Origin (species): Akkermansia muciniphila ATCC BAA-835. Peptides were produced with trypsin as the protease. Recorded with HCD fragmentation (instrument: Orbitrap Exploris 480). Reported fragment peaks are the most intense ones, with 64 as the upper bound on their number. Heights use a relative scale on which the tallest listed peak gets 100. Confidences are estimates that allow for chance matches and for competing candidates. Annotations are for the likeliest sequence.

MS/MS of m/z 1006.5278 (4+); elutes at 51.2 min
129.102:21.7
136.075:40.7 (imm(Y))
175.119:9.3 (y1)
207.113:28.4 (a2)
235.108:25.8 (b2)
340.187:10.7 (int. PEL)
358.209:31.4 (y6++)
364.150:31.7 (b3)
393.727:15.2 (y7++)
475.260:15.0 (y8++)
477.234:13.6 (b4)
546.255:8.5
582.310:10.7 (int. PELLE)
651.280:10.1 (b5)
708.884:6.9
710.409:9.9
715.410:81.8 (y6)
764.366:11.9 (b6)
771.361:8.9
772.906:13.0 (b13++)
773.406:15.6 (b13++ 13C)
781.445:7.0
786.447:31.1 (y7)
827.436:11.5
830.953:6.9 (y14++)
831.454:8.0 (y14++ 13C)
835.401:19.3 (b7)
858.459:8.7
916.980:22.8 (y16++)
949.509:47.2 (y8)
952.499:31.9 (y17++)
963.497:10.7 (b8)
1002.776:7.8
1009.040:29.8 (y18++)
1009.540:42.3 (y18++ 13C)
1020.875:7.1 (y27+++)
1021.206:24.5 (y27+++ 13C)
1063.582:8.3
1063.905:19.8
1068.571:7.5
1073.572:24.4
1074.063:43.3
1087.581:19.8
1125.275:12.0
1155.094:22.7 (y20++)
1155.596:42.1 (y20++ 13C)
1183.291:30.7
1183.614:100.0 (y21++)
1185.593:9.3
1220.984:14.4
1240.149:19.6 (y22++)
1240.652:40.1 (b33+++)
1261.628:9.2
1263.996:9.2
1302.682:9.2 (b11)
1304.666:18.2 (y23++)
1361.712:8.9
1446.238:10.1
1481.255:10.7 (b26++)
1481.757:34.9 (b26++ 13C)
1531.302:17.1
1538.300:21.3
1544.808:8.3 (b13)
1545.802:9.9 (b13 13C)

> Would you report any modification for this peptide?
Reportable modification: yes; propionamide on C5.

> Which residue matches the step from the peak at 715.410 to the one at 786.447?
That is a gap of 71.037, so it matches alanine (A) (residue mass 71.037).

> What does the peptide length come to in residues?
35 residues in total.

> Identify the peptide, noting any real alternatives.
AYELC(+71.04)LAKPELLEIGYEIAGDRIEEAIYAPSKVER - 90%

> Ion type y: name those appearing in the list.
y1, y6, y7, y8, y14, y16, y17, y18, y20, y21, y22, y23 and y27.